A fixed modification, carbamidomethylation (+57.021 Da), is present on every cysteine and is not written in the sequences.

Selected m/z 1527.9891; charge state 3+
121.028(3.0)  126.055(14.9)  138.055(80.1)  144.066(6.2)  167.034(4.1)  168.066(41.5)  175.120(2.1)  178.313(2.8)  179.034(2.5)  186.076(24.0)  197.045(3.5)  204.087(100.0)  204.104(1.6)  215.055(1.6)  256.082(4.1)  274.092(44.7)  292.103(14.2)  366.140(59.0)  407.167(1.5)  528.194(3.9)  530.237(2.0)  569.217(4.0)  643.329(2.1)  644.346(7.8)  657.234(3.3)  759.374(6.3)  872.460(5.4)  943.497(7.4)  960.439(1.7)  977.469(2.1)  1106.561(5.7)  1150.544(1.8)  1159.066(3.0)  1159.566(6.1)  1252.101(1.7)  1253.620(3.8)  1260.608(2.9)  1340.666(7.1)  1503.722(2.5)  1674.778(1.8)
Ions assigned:
175.12  y1 +R
644.35  y5
759.37  y6 +D
872.46  y7 +L
943.50  y8 +A
1106.56  y9 +Y
1253.62  y10 +F
1340.67  y11 +S
1503.72  y12 +Y
1674.78  y14 +GN
530.24  b5
643.33  b6 +I
977.47  b9 +GNY
960.44  b9-NH3
138.06  HexNAc fragment oxonium
144.07  HexNAc fragment oxonium
168.07  HexNAc-2H2O oxonium
186.08  HexNAc-H2O oxonium
204.09  HexNAc oxonium
366.14  HexHexNAc oxonium
528.19  Hex2HexNAc oxonium
1159.07  Y0(2+)
1260.61  Y1(2+)
1159.57  Y0(2+) 13C
Top candidate: GETLEIGNYSFYALDNQNLR, glycosylated (about 2264 Da of glycan, composition uncertain), taking the precursor as the M+1 isotope peak
Estimated probability: 90%
Observed mass: 4580.945 Da

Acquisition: The biological material was derived from Homo sapiens. Experimental condition: strain: HepG2; material: cells; genotype: ectopic expression of FLAG-tagged insulin receptor; extract: anti-FLAG immunoprecipitation of insulin receptor, on-bead trypsin digest. For digestion, trypsin was used. The spectra come from Orbitrap Fusion Lumos, and fragmentation was by HCD.